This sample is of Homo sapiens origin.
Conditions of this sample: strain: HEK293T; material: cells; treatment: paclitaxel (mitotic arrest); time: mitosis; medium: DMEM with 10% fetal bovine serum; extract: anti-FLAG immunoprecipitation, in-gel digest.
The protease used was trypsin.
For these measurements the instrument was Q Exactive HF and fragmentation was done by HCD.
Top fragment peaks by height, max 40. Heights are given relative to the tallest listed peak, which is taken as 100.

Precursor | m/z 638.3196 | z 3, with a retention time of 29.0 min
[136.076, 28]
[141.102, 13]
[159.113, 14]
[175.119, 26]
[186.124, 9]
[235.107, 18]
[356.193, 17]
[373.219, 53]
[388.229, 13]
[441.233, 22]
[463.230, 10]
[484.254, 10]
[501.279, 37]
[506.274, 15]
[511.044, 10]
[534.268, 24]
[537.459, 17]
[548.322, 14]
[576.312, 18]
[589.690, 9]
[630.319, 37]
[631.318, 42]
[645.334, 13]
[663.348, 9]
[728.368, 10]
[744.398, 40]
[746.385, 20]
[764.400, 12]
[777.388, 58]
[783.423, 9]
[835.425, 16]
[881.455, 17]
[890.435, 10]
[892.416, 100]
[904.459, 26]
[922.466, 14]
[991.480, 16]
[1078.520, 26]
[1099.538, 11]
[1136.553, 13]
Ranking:
1) [+57.0215]-KYGGISTASVDFEQPTR [low]
2) K[+57.0215]YGGISTASVDFEQPTR [very low]
From protein: RNA-binding protein 10 (RBM10, P98175); Residues: 837-853; Precursor neutral mass: 1911.937 Da
Peak annotations (top candidate):
[136.076, 28] (immonium Y)
[141.102, 13] (unknown)
[159.113, 14] (unknown)
[175.119, 26] (y1)
[186.124, 9] (b1)
[235.107, 18] (unknown)
[356.193, 17] (y3-NH3)
[373.219, 53] (y3)
[388.229, 13] (unknown)
[441.233, 22] (unknown)
[463.230, 10] (b4)
[484.254, 10] (y4-NH3)
[501.279, 37] (y4)
[506.274, 15] (unknown)
[511.044, 10] (unknown)
[534.268, 24] (unknown)
[537.459, 17] (unknown)
[548.322, 14] (a5)
[576.312, 18] (b5)
[589.690, 9] (unknown)
[630.319, 37] (y5)
[631.318, 42] (unknown)
[645.334, 13] (b6-H2O)
[663.348, 9] (b6)
[728.368, 10] (unknown)
[744.398, 40] (unknown)
[746.385, 20] (b7-H2O)
[764.400, 12] (b7)
[777.388, 58] (y6)
[783.423, 9] (unknown)
[835.425, 16] (b8)
[881.455, 17] (unknown)
[890.435, 10] (unknown)
[892.416, 100] (y7)
[904.459, 26] (b9-H2O)
[922.466, 14] (b9)
[991.480, 16] (y8)
[1078.520, 26] (y9)
[1099.538, 11] (unknown)
[1136.553, 13] (b11)